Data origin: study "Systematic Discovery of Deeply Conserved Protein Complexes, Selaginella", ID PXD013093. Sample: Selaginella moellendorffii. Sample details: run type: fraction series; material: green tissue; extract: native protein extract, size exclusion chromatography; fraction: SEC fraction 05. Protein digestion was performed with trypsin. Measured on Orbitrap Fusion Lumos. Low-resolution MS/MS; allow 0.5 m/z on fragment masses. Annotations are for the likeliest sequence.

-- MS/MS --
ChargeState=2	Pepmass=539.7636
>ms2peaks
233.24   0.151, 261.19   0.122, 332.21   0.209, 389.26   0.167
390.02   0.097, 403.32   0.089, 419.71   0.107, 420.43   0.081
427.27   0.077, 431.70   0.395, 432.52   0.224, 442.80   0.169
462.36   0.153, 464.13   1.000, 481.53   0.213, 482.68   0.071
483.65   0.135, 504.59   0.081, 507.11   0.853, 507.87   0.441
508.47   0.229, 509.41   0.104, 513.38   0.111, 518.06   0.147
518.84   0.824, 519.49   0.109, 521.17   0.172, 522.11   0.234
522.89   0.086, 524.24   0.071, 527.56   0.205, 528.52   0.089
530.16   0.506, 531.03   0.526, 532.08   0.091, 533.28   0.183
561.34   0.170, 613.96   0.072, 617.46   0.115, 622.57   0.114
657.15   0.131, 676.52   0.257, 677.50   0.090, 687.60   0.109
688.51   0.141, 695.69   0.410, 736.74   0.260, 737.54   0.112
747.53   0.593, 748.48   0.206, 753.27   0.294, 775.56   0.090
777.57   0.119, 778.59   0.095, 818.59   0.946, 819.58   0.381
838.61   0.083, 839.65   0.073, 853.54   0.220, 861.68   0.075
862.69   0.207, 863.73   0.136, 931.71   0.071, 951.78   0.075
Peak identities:
y4 462.36
y5 +V 561.34
y6 +D 676.52
y7 +A 747.53
y8 +A 818.59
y9 +I 931.71
b2 +M(+15.99)I 261.19
b3 +A 332.21
b4 +A 403.32
b6 +DV 617.46
a2 233.24
p-H2O^2 531.03
y6 isotope 677.50
y7 isotope 748.48
y8 isotope 819.58
Leading candidate: M(+15.99)IAADVSEAR
Assignment confidence: 99%
Close rivals: none
Formula: C43H75N13O17S
Calculated monoisotopic mass: 1077.5125 Da
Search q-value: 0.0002
Observed mass: 1077.513 Da
Residues the ladder does not order: S7-R10